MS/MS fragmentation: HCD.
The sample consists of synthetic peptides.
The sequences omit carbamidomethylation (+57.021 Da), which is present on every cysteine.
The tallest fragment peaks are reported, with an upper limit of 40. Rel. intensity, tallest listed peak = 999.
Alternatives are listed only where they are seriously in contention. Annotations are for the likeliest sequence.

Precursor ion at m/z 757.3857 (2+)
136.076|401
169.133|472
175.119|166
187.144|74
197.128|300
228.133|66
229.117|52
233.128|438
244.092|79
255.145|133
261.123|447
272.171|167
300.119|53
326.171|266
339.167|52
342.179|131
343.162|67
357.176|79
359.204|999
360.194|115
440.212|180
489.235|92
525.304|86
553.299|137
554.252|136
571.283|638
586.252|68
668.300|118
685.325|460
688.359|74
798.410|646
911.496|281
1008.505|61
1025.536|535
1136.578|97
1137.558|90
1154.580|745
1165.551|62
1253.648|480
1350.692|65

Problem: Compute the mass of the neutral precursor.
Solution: 1512.757 Da, calculated as (m/z − 1.00728) × 2.

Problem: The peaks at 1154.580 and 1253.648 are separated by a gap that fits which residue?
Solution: The match is valine (V): gap 99.068, residue mass 99.068.

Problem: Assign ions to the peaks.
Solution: 175.119 (y1); 272.171 (y2); 359.204 (y3); 571.283 (y5); 685.325 (y6); 798.410 (y7); 911.496 (y8); 1025.536 (y9); 1154.580 (y10); 1253.648 (y11); 1350.692 (y12); 261.123 (b2); 360.194 (b3); 489.235 (b4); 255.145 (y2-NH3); 554.252 (y5-NH3); 668.300 (y6-NH3); 1008.505 (y9-NH3); 1136.578 (y10-H2O); 342.179 (b3-H2O); 586.252 (b5-NH3); 1137.558 (b10-H2O); 233.128 (a2); 169.133 (internal-PV-CO); 197.128 (internal-PV); 228.133 (internal-NL); 229.117 (internal-VE); 244.092 (internal-EN); 300.119 (internal-PDS); 326.171 (internal-PVE); 339.167 (internal-ENL-H2O); 343.162 (internal-VEN); 357.176 (internal-ENL); 440.212 (internal-PVEN); 553.299 (internal-PVENL); 136.076 (immonium Y)

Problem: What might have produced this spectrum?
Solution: YPVENLLNPDSPR [almost certain, 99%]